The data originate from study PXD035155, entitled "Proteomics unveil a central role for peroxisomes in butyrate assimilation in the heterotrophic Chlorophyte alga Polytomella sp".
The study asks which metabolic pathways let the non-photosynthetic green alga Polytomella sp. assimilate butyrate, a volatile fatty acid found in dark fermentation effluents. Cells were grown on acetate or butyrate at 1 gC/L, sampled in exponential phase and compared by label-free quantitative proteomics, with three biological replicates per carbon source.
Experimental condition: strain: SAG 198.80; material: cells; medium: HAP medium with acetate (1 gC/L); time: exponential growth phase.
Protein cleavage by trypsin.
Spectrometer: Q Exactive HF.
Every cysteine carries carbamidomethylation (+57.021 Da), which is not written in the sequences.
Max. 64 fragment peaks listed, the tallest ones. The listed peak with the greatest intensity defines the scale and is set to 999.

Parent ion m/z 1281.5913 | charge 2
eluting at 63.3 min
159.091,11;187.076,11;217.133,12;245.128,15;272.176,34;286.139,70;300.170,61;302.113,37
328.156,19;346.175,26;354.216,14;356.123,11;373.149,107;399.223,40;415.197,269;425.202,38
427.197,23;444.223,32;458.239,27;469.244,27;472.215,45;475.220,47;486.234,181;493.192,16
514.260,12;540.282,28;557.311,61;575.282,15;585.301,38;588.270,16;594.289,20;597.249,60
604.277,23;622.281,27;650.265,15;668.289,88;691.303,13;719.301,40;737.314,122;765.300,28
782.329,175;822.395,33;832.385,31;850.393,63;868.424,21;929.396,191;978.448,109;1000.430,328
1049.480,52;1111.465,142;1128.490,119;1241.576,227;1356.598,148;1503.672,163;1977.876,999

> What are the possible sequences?
LWDAVPFTEFDLQAFNAGDYDK (99%)

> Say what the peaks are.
{"159.091": "imm. W", "217.133": "int PF-CO", "245.128": "int PF", "272.176": "a2", "286.139": "int DAV", "300.170": "b2", "302.113": "int WD", "346.175": "int PFT", "373.149": "int WDA", "415.197": "b3", "425.202": "y3", "458.239": "a4", "472.215": "int WDAV", "475.220": "int PFTE", "486.234": "b4", "493.192": "int TEFD", "585.301": "b5", "597.249": "y5", "622.281": "int PFTEF", "668.289": "y6", "737.314": "int PFTEFD", "765.300": "y7-NH3", "782.329": "y7", "929.396": "y8", "1000.430": "y9", "1111.465": "y10-NH3", "1128.490": "y10", "1241.576": "y11", "1356.598": "y12", "1503.672": "y13", "1977.876": "y17"}

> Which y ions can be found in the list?
y3, y5, y6, y7, y8, y9, y10, y11, y12, y13 and y17.

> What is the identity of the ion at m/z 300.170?
m/z: 300.170 | Ion: b2 | Description: the first 2 residues (LW), charge 1+

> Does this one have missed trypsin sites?
No site was missed.

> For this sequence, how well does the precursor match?
The calculated value is m/z 1281.5948, and the resulting error is -2.7 ppm.